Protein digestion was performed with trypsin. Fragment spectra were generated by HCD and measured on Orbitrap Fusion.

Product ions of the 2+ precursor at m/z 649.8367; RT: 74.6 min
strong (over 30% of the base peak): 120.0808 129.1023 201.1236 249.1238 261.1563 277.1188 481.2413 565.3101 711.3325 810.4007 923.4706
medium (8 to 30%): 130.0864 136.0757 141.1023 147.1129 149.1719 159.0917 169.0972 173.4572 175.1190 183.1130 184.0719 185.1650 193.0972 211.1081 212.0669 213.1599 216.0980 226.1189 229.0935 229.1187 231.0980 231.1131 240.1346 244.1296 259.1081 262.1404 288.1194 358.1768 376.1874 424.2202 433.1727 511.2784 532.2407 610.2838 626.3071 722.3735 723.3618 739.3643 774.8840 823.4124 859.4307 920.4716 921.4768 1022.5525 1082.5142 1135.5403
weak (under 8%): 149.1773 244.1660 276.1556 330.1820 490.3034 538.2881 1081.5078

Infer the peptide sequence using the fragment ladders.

Precursor: m/z 649.8367; charge: 2+; neutral mass: 1297.659 Da.

Stepping through the y ions from the C-terminus, beginning from water plus a proton (19.018):
y1 147.1129: +128.0951 = K
y2 261.1563: +114.0434 = N
y3 424.2202: +163.0639 = Y
y4 481.2413: +57.0211 = G
y5 610.2838: +129.0425 = E
y6 711.3325: +101.0487 = T
y7 810.4007: +99.0682 = V
y9 1022.5525: +212.1518 = a gap consistent with L/I + V
Gap between the last y ion and the whole peptide (MH+): 276.11 = a gap consistent with E + F

The b ladder begins at 1.007 (a proton) and is read from the N-terminus:
b2 277.1188: +276.1115 = a gap consistent with E + F
b3 376.1874: +99.0686 = V

Joining the ladders at b 376.1874 and y 810.4007: 113.09 = L/I

Combined: (276.1115 Da)VLVTEGYNK. These steps give only the mass of each gap. L stands for leucine or isoleucine, which have the same mass.

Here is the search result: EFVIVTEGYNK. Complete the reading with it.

276.1115 = EF (calculated 276.111)
Whole peptide: calculated 1297.655 Da, measured 1297.659.

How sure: very strong
Ion assignments: F immonium 120.08 | y1-H2O+ 129.10 | y1-NH3+ 130.09 | Y immonium 136.08 | y1+ 147.11 | int VT-H2O 183.11 | int VI-CO 185.17 | int VT 201.12 | int VI 213.16 | int TE 231.10 | y2-NH3+ 244.13 | a2+ 249.12 | b2-H2O+ 259.11 | y2+ 261.16 | b2+ 277.12 | int TEG 288.12 | b3-H2O+ 358.18 | b3+ 376.19 | y3+ 424.22 | y4+ 481.24 | y5+ 610.28 | y6+ 711.33 | y7+ 810.40 | y9+ 1022.55 | b10-NH3+ 1135.54